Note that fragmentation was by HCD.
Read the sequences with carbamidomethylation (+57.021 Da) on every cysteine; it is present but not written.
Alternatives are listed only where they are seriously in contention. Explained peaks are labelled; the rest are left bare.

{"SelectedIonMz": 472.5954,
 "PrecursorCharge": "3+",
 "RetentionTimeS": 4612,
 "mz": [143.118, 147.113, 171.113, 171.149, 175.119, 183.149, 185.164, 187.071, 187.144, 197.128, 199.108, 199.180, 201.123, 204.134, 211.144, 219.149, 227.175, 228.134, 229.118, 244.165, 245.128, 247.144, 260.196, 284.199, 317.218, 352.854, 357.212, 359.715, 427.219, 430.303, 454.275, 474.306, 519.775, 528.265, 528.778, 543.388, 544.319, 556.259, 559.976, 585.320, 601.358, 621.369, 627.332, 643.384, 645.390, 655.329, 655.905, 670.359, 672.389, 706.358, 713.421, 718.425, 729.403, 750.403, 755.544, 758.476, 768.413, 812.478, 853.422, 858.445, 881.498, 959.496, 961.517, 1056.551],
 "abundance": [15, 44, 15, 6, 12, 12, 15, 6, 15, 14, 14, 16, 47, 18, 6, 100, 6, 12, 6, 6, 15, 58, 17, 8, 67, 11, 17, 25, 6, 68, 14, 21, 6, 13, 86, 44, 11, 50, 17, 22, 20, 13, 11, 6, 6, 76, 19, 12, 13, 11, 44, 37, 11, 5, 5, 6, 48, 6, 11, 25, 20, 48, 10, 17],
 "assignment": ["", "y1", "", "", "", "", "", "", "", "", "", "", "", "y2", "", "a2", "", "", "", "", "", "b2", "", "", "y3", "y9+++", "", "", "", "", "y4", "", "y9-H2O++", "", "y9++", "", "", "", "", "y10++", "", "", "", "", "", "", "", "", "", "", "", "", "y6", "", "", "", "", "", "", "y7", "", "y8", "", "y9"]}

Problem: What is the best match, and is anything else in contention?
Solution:
#1 FVLPTEQFHLGK [0.99]